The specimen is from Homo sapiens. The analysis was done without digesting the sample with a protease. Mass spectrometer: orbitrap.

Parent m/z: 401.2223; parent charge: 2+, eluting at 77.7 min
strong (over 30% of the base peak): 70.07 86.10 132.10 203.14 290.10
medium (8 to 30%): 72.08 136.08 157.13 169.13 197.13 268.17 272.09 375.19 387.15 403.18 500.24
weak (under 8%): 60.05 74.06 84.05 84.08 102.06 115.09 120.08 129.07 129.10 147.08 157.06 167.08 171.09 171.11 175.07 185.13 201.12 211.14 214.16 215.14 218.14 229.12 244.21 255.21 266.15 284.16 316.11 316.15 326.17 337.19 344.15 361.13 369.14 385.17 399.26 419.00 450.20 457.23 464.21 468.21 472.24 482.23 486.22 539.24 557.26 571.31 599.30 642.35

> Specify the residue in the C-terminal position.
It is leucine or isoleucine (L/I).

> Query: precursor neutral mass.
800.430 Da, where the mass equals 2 times (m/z − 1.00728).

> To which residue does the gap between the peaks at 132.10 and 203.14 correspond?
The gap is 71.04, which matches alanine (A), residue mass 71.04.

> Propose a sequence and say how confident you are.
SSDLPVAL (99%)

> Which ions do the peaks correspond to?
* 132.10 = y1
* 203.14 = y2
* 399.26 = y4
* 175.07 = b2
* 290.10 = b3
* 403.18 = b4
* 500.24 = b5
* 599.30 = b6
* 185.13 = y2-H2O
* 157.06 = b2-H2O
* 272.09 = b3-H2O
* 385.17 = b4-H2O
* 482.23 = b5-H2O
* 60.05 = a1
* 147.08 = a2
* 375.19 = a4
* 472.24 = a5
* 571.31 = a6
* 169.13 = int PV-CO
* 171.11 = int VA
* 197.13 = int PV
* 201.12 = int DL-CO
* 211.14 = int LP
* 229.12 = int DL
* 268.17 = int PVA
* 316.15 = int SDL
* 326.17 = int DLP
* 70.07 = immonium P
* 72.08 = immonium V
* 86.10 = immonium L/I

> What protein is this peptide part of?
CDK-activating kinase assembly factor MAT1 (MNAT1, P51948), residues 189 to 196.